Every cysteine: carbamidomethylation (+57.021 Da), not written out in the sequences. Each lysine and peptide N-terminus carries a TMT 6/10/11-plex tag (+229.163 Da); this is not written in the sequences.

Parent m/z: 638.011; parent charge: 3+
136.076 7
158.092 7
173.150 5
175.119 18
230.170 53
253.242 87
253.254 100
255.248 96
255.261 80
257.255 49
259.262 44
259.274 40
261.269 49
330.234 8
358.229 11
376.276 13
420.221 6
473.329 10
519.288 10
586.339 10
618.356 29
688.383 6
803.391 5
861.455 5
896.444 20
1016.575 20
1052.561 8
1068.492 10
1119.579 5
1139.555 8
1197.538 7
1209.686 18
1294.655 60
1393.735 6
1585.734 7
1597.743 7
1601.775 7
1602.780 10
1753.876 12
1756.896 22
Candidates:
- QKEGDYDVVSGTR (almost certain, 99%)
Modifications: only the fixed ones
Chemical formula: C76[13C]8H136N20[15N]2O28
Theoretical neutral mass: 1911.0104 Da
Bond coverage: 8 of 12
Assignments: 1294.66: b7; 230.17: intact tag; 618.36: y6; 896.44: y8; 1016.58: b5; 175.12: y1; 358.23: b1; 519.29: y5; 1068.49: y10; 330.23: a1; 1197.54: y11; 158.09: y1-NH3; 136.08: Imm-Y; 1393.74: b8; 420.22: y4

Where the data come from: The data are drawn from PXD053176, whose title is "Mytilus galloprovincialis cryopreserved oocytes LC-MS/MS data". This one is from Mytilus galloprovincialis. Conditions of this sample: material: oocytes; multiplexed conditions: seawater control, DMSO 1.5 M, ethylene glycol 1.5 M, each cryoprotectant with flash freezing or monitored slow freezing; fraction: 3. The digestion used trypsin. Acquisition was done on LTQ Orbitrap Elite.